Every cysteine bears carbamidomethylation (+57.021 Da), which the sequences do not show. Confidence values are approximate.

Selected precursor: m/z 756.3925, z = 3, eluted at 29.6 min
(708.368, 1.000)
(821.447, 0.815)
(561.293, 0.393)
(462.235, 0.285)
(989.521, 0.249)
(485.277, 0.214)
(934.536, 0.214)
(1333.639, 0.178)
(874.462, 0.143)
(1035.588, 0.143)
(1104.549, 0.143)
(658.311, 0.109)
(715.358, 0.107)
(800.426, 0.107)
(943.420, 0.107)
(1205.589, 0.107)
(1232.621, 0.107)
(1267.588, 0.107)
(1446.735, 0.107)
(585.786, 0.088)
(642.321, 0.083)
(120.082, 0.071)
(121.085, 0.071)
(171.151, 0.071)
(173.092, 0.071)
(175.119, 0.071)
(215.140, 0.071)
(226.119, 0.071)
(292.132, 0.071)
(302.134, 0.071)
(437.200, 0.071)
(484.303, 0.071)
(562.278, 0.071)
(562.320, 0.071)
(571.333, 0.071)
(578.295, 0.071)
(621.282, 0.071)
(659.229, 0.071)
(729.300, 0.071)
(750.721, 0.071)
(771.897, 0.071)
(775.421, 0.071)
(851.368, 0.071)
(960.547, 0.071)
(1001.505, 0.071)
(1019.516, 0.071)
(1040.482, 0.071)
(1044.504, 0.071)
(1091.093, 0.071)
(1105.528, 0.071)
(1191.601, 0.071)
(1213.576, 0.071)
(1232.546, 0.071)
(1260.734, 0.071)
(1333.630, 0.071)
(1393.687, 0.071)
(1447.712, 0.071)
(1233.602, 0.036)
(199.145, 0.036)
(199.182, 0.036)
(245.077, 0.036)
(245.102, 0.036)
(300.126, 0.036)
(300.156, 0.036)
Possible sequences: {"VRDIYQVDDQTLLFVATDR": "secure, 99%"}
Mods: none
Chemical formula: C100H159N27O33
Mass error: -1.6 ppm
Matched intensity: 59%
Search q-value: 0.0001
Order not shown by the fragments: V1-Q6, A16-D18
What each peak is:
y1 +R: 175.119
y4 +ATD: 462.235
y5 +V: 561.293
y6 +F: 708.368
y7 +L: 821.447
y8 +L: 934.536
y9 +T: 1035.588
y12 +DDQ: 1393.687
b6: 775.421
b7 +V: 874.462
b8 +D: 989.521
b9 +D: 1104.549
b11 +QT: 1333.639
b12 +L: 1446.735
b11-H2O^2+: 658.311
b12-NH3^2+: 715.358
b13-NH3^2+: 771.897
precursor-NH3^3+: 750.721
int. AT: 173.092
int. TL: 215.140
int. YQ: 292.132
F immonium: 120.082

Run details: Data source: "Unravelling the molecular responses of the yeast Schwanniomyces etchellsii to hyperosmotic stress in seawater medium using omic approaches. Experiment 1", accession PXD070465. Schwanniomyces etchellsii was grown in freshwater-based (YPD) or seawater-based (SW-YPD) medium and sampled at different growth stages. Proteomes were compared to find molecular features behind its halotolerance. Sample details: organism: Schwanniomyces etchellsii; strain: CECT 11406; material: yeast cells. Digestion was done with trypsin. Instrument | TripleTOF 6600+.